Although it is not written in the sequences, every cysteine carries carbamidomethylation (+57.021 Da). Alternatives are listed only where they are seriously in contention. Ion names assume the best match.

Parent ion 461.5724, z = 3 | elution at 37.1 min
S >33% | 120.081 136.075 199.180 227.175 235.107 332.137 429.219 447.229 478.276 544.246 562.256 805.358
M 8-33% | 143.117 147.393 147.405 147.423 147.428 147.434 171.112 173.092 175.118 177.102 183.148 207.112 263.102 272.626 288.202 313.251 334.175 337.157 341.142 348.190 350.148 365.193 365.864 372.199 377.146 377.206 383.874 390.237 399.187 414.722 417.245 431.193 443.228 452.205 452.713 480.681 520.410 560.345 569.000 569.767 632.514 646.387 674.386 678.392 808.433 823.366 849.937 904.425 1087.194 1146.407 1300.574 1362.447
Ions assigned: 175.118 -> y_1; 447.229 -> y_4; 562.256 -> y_5; 823.366 -> y_8; 227.175 -> b_2; 390.237 -> b_3; 560.345 -> b_5; 674.386 -> b_7; 372.199 -> y_3-H2O; 429.219 -> y_4-H2O; 544.246 -> y_5-H2O; 272.626 -> y_5-H2O²⁺; 805.358 -> y_8-H2O; 904.425 -> y_9-H2O; 452.713 -> y_9-H2O²⁺; 569.767 -> y_11-H2O²⁺; 199.180 -> a_2; 646.387 -> a_7; 143.117 -> AV-CO internal; 171.112 -> AV internal; 207.112 -> YA-CO internal; 235.107 -> YA internal; 263.102 -> FD internal; 334.175 -> YAV internal; 348.190 -> LYA internal; 377.146 -> GGFD internal; 120.081 -> Imm-F; 136.075 -> Imm-Y
Rank 1: LLYAVGGFDGTNR [99%]
Modified residues: none | Calculated monoisotopic mass: 1381.6990 Da | Precursor error: -2.6 ppm | Explained intensity: 60% | Cleavages seen: 7 of 12 | Neutral mass: 1381.695 Da | Order not fixed by the main ion series: A4-V5, G10-N12

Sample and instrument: Experimental condition: run type: standard. Fragmentation technique: HCD. No biological sample was used; the peptides were synthesised.